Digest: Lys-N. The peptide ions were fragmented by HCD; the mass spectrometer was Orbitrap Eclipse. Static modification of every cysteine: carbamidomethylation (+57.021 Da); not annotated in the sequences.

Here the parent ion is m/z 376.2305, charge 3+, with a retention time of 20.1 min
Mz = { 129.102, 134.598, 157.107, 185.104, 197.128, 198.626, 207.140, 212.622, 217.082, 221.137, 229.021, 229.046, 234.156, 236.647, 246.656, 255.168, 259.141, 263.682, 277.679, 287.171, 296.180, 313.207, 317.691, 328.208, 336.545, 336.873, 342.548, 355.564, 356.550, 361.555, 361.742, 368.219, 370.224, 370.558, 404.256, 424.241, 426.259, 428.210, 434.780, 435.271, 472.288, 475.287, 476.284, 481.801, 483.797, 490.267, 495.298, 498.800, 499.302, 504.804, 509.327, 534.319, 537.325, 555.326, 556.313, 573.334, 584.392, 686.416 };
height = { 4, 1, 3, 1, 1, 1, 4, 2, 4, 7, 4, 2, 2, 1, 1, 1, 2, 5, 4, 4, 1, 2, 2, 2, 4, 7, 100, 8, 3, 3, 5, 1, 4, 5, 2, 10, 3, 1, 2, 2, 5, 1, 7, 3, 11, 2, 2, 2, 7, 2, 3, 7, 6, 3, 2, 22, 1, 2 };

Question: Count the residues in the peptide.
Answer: 9 residues long.

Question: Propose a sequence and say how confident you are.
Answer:
#1 RRQLPVTRT: good

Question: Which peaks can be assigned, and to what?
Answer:
* 157.11 = b2²⁺
* 212.62 = b3-NH3²⁺
* 221.14 = b3²⁺
* 259.14 = y2-NH3
* 277.68 = b4²⁺
* 287.17 = y5²⁺
* 296.18 = b2-NH3
* 313.21 = b2
* 317.69 = b5-NH3²⁺
* 370.22 = prec-H2O³⁺
* 370.56 = prec-NH3³⁺
* 424.24 = b3-NH3
* 426.26 = b7²⁺
* 476.28 = y4
* 495.30 = internal RQLP
* 537.33 = b4-NH3
* 555.33 = y5-H2O
* 556.31 = y5-NH3
* 573.33 = y5
* 686.42 = y6

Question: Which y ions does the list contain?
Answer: y4, y5 and y6.

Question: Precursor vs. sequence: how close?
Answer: Theoretical m/z = 376.2316, thus error = -3.0 ppm.